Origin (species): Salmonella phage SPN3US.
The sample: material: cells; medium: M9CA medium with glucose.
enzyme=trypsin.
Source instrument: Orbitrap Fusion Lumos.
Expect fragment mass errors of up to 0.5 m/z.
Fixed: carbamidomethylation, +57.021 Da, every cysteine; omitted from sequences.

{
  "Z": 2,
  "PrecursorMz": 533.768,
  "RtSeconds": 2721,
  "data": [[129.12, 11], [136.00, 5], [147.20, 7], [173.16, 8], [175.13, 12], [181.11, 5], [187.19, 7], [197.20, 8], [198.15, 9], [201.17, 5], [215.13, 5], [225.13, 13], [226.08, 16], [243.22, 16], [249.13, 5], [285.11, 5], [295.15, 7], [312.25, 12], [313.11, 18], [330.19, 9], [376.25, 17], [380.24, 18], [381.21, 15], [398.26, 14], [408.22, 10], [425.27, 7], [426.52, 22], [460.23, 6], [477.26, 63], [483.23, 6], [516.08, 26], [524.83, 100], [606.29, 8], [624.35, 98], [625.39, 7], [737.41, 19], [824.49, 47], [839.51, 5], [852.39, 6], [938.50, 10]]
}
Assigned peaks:
y1	175.13
y3	376.25
y4	477.26
y5	624.35
y6	737.41
y7	824.49
y8	938.50
b2	243.22
b3	330.19
y4-NH3	460.23
y5-H2O	606.29
b2-H2O	225.13
b2-NH3	226.08
b3-H2O	312.25
b3-NH3	313.11
b4-H2O	425.27
a2	215.13
prec-H2O++	524.83
y5 iso1	625.39
Call: QNSLFTSNR
Assignment confidence: 99%
Competing matches: none
Modified residues: none
Molecular formula: C44H71N15O16
Theoretical neutral mass: 1065.5203 Da
Matched intensity: 70%
Bond coverage: 7 of 8
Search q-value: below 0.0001